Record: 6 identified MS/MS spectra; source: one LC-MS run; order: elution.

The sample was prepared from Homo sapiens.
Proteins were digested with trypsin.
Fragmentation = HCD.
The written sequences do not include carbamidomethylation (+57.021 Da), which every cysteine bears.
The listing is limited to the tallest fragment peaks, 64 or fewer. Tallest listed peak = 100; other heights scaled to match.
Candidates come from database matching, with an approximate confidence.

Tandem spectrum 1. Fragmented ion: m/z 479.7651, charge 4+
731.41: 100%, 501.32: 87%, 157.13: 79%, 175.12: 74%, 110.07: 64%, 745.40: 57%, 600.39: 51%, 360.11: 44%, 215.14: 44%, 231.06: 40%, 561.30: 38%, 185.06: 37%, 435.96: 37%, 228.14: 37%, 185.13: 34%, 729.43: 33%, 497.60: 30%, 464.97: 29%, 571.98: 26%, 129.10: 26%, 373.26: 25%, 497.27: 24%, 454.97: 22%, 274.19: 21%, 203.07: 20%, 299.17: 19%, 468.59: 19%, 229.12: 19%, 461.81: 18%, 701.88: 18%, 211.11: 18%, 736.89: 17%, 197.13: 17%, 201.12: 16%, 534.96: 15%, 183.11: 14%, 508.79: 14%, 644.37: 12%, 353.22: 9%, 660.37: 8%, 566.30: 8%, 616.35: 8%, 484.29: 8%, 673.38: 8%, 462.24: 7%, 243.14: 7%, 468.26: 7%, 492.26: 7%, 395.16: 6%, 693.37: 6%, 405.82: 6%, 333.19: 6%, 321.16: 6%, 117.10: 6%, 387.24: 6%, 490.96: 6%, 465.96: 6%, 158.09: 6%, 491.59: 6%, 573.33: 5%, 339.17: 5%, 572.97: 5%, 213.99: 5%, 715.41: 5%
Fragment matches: 157.13 is a2+ | 175.12 is y1+ | 745.40 is y13++ | 185.13 is b2+ | 497.60 is y13+++ 13C | 497.27 is y13+++ | 701.88 is y12++ | 736.89 is y13-NH3++ | 534.96 is y14+++ | 508.79 is y8++ | 616.35 is y10++ | 673.38 is y11++ | 468.26 is y12+++ | 693.37 is y12-NH3++ | 387.24 is y6++ | 158.09 is y1-NH3+
Leading candidate: ALELSGNSKNELNRSKR, 99%
Source protein: Cadherin-6 (CDH6, P55285)

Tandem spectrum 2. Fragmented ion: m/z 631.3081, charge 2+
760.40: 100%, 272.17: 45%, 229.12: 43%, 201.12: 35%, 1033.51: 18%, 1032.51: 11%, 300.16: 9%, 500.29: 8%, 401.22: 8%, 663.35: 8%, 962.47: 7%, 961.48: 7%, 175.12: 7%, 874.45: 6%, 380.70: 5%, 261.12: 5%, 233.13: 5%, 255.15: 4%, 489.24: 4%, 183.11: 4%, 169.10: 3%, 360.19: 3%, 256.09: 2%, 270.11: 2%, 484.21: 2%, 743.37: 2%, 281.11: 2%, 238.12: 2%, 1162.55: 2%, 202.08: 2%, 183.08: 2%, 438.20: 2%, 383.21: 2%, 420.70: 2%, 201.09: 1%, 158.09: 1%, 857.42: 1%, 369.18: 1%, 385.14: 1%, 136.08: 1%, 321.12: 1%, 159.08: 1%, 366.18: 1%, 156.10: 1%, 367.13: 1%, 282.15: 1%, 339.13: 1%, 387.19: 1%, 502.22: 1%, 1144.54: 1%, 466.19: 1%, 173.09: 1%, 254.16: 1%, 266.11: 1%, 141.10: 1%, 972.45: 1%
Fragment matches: 760.40 is y6+ | 272.17 is y2+ | 229.12 is b2+ | 201.12 is a2+ | 1033.51 is y9+ | 300.16 is b3+ | 500.29 is y4+ | 401.22 is y3+ | 663.35 is y5+ | 962.47 is y8+ | 175.12 is y1+ | 380.70 is y6++ | 261.12 is PY internal | 233.13 is PY-CO internal | 255.15 is y2-NH3+ | 489.24 is PYVE internal | 360.19 is PYV internal | 484.21 is b5-H2O+ | 743.37 is y6-NH3+ | 1162.55 is y10+ | 183.08 is EA-H2O internal | 383.21 is y3-H2O+ | 201.09 is EA internal | 158.09 is y1-NH3+ | 857.42 is y7-H2O+ | 369.18 is b4-H2O+ | 136.08 is imm Y | 159.08 is AS internal | 282.15 is b3-H2O+ | 387.19 is b4+ | 502.22 is b5+ | 1144.54 is y10-H2O+ | 173.09 is EA-CO internal | 254.16 is y2-H2O+
Leading candidate: VEASN(+0.98)PYVEPR, 99%
Source protein: Cadherin-6 (CDH6, P55285)

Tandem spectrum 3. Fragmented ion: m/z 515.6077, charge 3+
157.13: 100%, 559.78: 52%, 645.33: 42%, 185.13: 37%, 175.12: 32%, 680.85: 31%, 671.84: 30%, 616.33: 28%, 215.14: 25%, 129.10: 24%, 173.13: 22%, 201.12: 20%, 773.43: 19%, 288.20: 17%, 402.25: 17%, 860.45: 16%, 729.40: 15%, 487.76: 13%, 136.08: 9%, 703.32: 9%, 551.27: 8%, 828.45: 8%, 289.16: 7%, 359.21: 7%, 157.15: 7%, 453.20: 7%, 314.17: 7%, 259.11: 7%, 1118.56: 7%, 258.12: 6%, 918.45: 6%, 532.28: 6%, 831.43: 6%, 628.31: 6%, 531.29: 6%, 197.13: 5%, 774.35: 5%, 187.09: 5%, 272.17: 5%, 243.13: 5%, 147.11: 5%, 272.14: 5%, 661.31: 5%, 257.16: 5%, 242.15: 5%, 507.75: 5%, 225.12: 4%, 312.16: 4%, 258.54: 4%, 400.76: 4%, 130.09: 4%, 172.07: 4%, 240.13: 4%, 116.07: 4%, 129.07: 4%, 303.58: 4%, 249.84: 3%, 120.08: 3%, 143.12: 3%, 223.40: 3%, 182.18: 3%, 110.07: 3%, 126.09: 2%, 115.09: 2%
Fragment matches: 157.13 is a2+ | 559.78 is y10++ | 645.33 is y5+ | 185.13 is b2+ | 175.12 is y1+ | 680.85 is y12++ | 671.84 is y12-H2O++ | 616.33 is y11++ | 215.14 is LE-CO internal | 173.13 is LS-CO internal | 201.12 is LS internal | 773.43 is y6+ | 402.25 is y3+ | 860.45 is y7+ | 487.76 is y8++ | 551.27 is y10-NH3++ | 289.16 is y2+ | 314.17 is b3+ | 259.11 is SGN internal | 1118.56 is y10+ | 628.31 is y5-NH3+ | 531.29 is y4+ | 243.13 is LE internal | 272.14 is y2-NH3+ | 507.75 is b10++ | 225.12 is LE-H2O internal | 172.07 is GN internal
Leading candidate: ALELSGNSKNELNR, 99%
Source protein: Cadherin-6 (CDH6, P55285)

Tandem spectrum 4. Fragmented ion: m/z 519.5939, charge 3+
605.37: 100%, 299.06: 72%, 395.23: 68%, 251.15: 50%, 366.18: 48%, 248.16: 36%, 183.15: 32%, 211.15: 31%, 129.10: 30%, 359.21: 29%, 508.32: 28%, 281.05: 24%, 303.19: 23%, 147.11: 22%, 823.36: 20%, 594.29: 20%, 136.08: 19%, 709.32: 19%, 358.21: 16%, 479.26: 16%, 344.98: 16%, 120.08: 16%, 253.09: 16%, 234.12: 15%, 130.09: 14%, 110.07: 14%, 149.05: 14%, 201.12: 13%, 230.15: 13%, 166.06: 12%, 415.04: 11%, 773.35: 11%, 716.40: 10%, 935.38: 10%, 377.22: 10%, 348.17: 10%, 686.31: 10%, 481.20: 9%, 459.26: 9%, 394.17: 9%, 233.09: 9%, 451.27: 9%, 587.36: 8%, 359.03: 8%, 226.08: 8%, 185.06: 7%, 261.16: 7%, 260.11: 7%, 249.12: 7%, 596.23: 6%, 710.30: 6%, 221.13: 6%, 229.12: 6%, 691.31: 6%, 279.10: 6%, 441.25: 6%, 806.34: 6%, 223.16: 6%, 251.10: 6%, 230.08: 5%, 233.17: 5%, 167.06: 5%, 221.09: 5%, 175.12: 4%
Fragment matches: 605.37 is y5+ | 395.23 is y3+ | 251.15 is b2+ | 366.18 is b3+ | 248.16 is y2+ | 183.15 is PI-CO internal | 211.15 is PI internal | 129.10 is y1-H2O+ | 508.32 is y4+ | 303.19 is y5++ | 147.11 is y1+ | 823.36 is b7+ | 594.29 is b5+ | 709.32 is b6+ | 358.21 is PIF internal | 479.26 is b4+ | 120.08 is imm F | 253.09 is HD internal | 130.09 is y1-NH3+ | 110.07 is imm H | 201.12 is DI-CO internal | 230.15 is y2-H2O+ | 716.40 is y6-H2O+ | 935.38 is b8-NH3+ | 377.22 is y3-H2O+ | 348.17 is b3-H2O+ | 481.20 is HDIN(+0.98) internal | 459.26 is PIFT internal | 451.27 is a4+ | 587.36 is y5-H2O+ | 261.16 is IF internal | 249.12 is FT internal | 221.13 is FT-CO internal | 229.12 is DI internal | 691.31 is b6-H2O+ | 806.34 is b7-NH3+ | 223.16 is a2+ | 230.08 is DN internal | 233.17 is IF-CO internal
Leading candidate: IHDIN(+0.98)DNEPIFTK, 99%
Source protein: Cadherin-6 (CDH6, P55285)

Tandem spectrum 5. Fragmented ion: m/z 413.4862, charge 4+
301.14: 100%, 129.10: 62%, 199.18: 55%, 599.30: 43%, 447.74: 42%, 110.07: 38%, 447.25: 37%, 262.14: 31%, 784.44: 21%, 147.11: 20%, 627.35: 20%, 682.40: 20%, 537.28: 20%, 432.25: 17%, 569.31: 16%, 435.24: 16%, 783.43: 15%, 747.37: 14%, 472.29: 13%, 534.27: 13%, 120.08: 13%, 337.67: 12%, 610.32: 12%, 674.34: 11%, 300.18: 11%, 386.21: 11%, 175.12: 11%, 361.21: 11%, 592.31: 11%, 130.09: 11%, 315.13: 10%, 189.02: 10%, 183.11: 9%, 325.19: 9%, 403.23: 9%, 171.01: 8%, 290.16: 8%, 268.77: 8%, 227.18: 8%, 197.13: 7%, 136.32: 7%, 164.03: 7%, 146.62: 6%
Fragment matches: 129.10 is y1-H2O+ | 447.74 is y8-NH3++ | 110.07 is imm H | 447.25 is y8-H2O++ | 262.14 is y2+ | 147.11 is y1+ | 627.35 is b6+ | 682.40 is y6+ | 432.25 is y4+ | 569.31 is y5+ | 783.43 is y7+ | 610.32 is b6-NH3+ | 386.21 is b4+ | 361.21 is y3+ | 130.09 is y1-NH3+ | 315.13 is ADQ internal | 183.11 is b2-NH3+
Leading candidate: AKADQLIQTLHAVDK, 99%
Source protein: Cadherin-6 (CDH6, P55285)

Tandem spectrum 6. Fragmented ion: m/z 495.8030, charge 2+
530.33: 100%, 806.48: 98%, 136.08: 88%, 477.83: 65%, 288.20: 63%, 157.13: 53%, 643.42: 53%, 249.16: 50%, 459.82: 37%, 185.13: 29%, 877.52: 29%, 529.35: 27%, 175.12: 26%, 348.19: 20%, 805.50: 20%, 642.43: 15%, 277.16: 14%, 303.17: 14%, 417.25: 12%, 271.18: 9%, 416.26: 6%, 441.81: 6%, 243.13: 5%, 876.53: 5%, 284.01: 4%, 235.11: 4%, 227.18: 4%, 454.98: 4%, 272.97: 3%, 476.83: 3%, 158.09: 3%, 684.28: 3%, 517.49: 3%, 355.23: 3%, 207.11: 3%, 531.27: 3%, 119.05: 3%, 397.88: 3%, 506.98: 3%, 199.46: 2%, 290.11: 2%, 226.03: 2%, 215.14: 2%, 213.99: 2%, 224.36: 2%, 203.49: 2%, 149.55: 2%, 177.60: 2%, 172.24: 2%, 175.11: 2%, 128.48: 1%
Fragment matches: 530.33 is y4+ | 806.48 is y6+ | 136.08 is imm Y | 288.20 is y2+ | 157.13 is a2+ | 643.42 is y5+ | 249.16 is YI-CO internal | 185.13 is b2+ | 877.52 is y7+ | 175.12 is y1+ | 348.19 is b3+ | 277.16 is YI internal | 417.25 is y3+ | 271.18 is y2-NH3+ | 243.13 is LQ(+0.98) internal | 235.11 is AY internal | 227.18 is IL internal | 158.09 is y1-NH3+ | 207.11 is AY-CO internal | 215.14 is LQ(+0.98)-CO internal
Leading candidate: LAYILQ(+0.98)IR, 99%
Source protein: Cadherin-6 (CDH6, P55285)